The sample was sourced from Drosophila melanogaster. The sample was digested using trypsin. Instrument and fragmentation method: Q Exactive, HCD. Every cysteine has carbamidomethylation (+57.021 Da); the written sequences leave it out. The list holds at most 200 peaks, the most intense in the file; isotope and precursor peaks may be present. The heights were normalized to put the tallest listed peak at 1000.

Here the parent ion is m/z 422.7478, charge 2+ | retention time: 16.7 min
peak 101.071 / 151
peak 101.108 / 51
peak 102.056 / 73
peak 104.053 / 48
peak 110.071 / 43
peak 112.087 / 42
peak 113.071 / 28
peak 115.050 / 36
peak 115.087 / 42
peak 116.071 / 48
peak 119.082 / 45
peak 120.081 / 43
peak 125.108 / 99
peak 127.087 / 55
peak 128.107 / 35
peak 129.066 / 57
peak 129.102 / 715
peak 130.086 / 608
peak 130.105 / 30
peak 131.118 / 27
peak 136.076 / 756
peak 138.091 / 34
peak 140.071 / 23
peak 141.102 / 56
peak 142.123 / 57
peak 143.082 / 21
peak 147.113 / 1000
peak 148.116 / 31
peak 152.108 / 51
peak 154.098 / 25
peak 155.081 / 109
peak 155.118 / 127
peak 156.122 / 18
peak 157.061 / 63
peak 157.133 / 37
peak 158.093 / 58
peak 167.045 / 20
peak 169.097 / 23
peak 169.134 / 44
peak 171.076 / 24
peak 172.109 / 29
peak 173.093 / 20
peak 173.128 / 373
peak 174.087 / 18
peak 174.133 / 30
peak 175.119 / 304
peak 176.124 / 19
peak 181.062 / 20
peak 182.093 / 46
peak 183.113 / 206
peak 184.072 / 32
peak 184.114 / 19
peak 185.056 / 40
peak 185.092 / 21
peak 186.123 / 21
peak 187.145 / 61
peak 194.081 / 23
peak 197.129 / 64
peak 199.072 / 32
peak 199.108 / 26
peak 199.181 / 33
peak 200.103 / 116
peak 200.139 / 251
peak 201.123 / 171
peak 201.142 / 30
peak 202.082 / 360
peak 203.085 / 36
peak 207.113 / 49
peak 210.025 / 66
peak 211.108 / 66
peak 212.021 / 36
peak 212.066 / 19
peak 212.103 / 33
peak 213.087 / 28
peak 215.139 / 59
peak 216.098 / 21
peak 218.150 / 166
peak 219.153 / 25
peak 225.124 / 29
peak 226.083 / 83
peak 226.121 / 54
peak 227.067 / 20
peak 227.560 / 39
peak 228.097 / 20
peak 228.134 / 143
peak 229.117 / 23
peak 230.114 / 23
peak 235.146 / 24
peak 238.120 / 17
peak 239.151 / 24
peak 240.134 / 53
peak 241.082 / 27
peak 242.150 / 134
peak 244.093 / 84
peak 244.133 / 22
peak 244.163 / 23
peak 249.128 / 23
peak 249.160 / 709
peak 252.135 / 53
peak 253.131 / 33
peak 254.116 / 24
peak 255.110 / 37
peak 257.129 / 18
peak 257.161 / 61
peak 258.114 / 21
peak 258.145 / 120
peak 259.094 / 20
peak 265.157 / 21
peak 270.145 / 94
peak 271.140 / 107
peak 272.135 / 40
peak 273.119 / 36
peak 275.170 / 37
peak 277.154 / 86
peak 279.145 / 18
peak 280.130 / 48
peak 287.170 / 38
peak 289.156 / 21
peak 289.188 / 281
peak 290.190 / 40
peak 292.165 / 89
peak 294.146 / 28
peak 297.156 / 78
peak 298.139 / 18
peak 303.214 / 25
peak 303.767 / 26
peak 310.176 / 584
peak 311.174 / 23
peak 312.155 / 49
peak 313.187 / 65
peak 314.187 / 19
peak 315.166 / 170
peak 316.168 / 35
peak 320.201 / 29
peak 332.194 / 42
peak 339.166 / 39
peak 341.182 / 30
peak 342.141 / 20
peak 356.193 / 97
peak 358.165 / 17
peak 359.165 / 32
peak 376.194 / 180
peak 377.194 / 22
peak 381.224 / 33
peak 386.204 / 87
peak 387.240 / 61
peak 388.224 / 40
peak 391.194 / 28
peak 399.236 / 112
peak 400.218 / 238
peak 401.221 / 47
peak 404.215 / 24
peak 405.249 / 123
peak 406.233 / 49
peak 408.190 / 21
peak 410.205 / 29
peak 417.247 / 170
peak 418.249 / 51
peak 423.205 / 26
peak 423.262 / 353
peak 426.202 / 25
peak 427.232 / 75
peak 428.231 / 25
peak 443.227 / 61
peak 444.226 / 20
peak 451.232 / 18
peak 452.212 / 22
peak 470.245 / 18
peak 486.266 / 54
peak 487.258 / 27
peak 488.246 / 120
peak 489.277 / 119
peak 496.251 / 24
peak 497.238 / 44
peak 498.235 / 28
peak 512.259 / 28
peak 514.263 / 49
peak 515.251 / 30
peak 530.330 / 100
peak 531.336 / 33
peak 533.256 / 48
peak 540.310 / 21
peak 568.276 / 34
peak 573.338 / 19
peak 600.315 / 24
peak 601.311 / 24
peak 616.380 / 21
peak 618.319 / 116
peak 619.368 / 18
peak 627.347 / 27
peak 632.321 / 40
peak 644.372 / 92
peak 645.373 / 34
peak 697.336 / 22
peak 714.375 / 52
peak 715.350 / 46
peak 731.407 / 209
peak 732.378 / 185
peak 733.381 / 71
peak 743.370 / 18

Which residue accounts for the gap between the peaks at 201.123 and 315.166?
With a residue mass of 114.043, asparagine (N) matches the gap of 114.043.

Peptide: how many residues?
The peptide is 8 residues long.

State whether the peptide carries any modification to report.
No, none.

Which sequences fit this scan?
LSNIQAAK
Confidence: 99%

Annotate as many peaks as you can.
imm Q at 101.071; imm K at 101.108; y1-H2O at 129.102; y1-NH3 at 130.086; y1-H2O+i at 130.105; y1 at 147.113; y1+i at 148.116; a2 at 173.128; a2+i at 174.133; b2-H2O at 183.113; b2-H2O+i at 184.114; y2-H2O at 200.139; b2 at 201.123; y2-H2O+i at 201.142; y2 at 218.150; y2+i at 219.153; internal QAA at 271.140; a3 at 287.170; y3 at 289.188; y3+i at 290.190; b3-H2O at 297.156; b3-NH3 at 298.139; internal IQA at 313.187; internal IQA+i at 314.187; b3 at 315.166; b3+i at 316.168; internal NIQ at 356.193; y4-H2O at 399.236; y4-NH3 at 400.218; y4-NH3+i at 401.221; y4 at 417.247; y4+i at 418.249; internal NIQA at 427.232; internal SNIQ at 443.227; internal SNIQ+i at 444.226; y5 at 530.330; y5+i at 531.336; b6 at 627.347; y6 at 644.372; y6+i at 645.373; y7-NH3 at 714.375; y7 at 731.407

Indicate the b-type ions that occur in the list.
b2, b3 and b6.